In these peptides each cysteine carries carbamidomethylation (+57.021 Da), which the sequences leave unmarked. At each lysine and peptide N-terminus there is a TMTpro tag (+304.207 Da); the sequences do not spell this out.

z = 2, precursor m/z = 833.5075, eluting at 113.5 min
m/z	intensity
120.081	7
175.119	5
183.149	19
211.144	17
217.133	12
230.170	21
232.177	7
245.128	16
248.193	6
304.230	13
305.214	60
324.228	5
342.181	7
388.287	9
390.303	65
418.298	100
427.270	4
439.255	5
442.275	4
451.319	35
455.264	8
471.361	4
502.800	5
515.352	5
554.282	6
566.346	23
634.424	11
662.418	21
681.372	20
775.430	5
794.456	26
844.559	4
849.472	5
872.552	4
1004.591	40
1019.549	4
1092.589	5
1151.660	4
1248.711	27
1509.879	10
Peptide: LPFPIIDDK, 99%
Formula: C67[13C]14H130N12[15N]4O20
Error: +0.4 ppm
Share of listed intensity explained: 84%
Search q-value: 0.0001
Measured neutral mass: 1665.000 Da
Order taken from the database: P4-I5
Peak labels: 451.319: y1 +K | 566.346: y2 +D | 681.372: y3 +D | 794.456: y4 +I | 1004.591: y6 +PI | 502.800: y6^2+ | 1151.660: y7 +F | 1248.711: y8 +P | 418.298: b1 +L | 515.352: b2 +P | 662.418: b3 +F | 872.552: b5 +PI | 390.303: a1 | 634.424: a3 | 844.559: a5 | 183.149: PI-28 internal | 211.144: PI internal | 217.133: PF-28 internal | 245.128: PF internal | 324.228: PII internal | 342.181: PFP internal | 439.255: PIID internal | 455.264: PFPI internal | 554.282: PIIDD internal | 120.081: F immonium | 305.214: tag ion

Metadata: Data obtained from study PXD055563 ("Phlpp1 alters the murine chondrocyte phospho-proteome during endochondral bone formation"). Sample from Mus musculus. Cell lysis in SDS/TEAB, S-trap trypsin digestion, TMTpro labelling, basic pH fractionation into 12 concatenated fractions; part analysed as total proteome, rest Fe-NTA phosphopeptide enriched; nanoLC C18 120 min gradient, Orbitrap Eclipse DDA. Recorded for this sample: material: chondrocytes; extract: total protein (unenriched); fraction: 04. Digestion: trypsin.